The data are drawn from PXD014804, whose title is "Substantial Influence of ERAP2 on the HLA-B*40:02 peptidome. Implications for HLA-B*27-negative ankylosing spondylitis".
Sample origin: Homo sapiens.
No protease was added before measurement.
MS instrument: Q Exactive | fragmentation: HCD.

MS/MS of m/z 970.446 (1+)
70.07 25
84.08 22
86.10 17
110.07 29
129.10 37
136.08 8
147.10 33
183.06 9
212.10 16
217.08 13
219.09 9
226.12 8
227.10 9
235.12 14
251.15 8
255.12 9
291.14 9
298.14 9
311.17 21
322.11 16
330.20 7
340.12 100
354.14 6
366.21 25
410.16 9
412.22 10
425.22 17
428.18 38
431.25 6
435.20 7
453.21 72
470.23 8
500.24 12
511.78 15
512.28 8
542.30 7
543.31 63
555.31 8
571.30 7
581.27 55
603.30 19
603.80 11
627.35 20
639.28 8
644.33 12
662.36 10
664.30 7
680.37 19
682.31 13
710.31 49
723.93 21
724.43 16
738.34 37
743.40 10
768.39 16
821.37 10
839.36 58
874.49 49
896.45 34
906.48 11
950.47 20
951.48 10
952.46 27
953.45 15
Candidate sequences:
- SDHIQEEL: confident
Molecular formula: C40H63N11O17 | Backbone bonds with an ion: 6 of 7 | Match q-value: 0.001 | From protein: Retrotransposon-derived protein PEG10 (PEG10, Q86TG7) | Taxon: Homo sapiens | Neutral mass: 969.439 Da | Order not fixed by the main ion series: S1-D2
What each peak is: 768.39: y6, 340.12: b3, 453.21: b4, 581.27: b5, 710.31: b6, 839.36: b7, 500.24: y4-H2O, 435.20: b4-H2O, 425.22: a4, 682.31: a6, 86.10: Imm-L/I, 110.07: Imm-H